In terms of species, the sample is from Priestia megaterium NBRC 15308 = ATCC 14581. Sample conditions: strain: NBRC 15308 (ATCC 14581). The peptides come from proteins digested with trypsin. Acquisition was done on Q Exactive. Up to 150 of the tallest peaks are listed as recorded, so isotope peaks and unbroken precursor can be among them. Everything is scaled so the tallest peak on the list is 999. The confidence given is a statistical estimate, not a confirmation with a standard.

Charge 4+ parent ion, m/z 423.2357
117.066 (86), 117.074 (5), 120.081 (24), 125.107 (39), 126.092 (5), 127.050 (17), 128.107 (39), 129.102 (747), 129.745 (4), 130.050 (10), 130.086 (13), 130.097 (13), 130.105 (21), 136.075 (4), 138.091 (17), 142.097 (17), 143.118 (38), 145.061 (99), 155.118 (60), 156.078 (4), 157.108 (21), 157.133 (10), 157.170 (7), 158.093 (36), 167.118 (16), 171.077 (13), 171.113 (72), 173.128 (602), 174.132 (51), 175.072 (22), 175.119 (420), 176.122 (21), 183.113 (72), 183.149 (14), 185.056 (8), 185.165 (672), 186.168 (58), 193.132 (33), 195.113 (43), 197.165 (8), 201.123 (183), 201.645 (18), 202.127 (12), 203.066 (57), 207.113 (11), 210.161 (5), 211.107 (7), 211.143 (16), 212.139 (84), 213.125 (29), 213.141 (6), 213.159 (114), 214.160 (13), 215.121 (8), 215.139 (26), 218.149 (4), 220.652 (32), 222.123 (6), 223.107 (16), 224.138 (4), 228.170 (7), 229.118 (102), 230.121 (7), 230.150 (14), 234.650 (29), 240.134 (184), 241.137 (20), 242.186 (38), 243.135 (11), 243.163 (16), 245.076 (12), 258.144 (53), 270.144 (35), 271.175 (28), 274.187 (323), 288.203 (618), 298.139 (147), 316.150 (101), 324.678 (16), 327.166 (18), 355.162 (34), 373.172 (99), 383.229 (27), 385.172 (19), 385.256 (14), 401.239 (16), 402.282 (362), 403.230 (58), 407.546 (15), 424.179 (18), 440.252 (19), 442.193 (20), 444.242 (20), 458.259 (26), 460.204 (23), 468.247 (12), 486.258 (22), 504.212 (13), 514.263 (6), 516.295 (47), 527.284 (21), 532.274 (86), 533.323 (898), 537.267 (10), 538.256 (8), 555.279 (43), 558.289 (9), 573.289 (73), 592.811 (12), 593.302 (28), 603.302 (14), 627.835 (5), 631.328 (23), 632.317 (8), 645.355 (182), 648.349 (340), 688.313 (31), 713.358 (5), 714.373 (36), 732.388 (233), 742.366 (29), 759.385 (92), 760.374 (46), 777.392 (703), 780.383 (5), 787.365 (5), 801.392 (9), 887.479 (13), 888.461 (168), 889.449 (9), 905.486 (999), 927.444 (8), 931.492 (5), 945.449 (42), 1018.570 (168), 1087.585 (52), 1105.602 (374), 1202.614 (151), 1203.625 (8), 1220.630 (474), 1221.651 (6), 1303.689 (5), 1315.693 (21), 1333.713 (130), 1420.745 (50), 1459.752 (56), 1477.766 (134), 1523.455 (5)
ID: VLGSLDSIKEDMKVR
Confidence: confident
Chemical formula: C72H128N20O24S
Calculated monoisotopic mass: 1688.9131 Da
Intensity explained: 66%
Bonds covered: 13 of 14
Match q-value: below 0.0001
Organism: Priestia megaterium
Fragment annotation:
mz,ion
117.066,GS-CO internal
127.050,GS-H2O internal
143.118,LG-CO internal
145.061,GS internal
157.108,y1-H2O+
158.093,y1-NH3+
171.113,LG internal
175.072,DS-CO internal
175.119,y1+
176.122,y1+ M+1
185.056,DS-H2O internal
185.165,a2+
186.168,a2+ M+1
193.132,y3-NH3++
201.645,y3++
203.066,DS internal
213.159,b2+
214.160,b2+ M+1
228.170,KV internal
229.118,LD internal
230.121,LD internal M+1
230.150,KE-CO internal
240.134,KE-H2O internal
241.137,KE-H2O internal M+1
242.186,a3+
245.076,ED internal
258.144,KE internal
274.187,y2+
298.139,SLD-H2O internal
316.150,SLD internal
324.678,y5++
355.162,KED-H2O internal
373.172,KED internal
385.256,y3-NH3+
402.282,y3+
407.546,y10+++
444.242,y7-H2O++
458.259,SIKE internal
486.258,IKED internal
504.212,KEDM internal
516.295,y4-NH3+
533.323,y4+
631.328,y5-NH3+
648.349,y5+
759.385,y6-H2O+
777.392,y6+
887.479,y7-H2O+
888.461,y7-NH3+
905.486,y7+
1018.570,y8+
1087.585,y9-H2O+
1105.602,y9+
1202.614,y10-H2O+
1203.625,y10-H2O+ M+1
1220.630,y10+
1315.693,y11-H2O+
1333.713,y11+
1420.745,y12+
1459.752,y13-H2O+
1477.766,y13+
Likely interfering peptide: LSIEDLR, 2+, precursor 423.24. Ions: b2+ 201.123, y2+ 288.203, y3+ 403.230, y4+ 532.274, y5+ 645.355, y6+ 732.388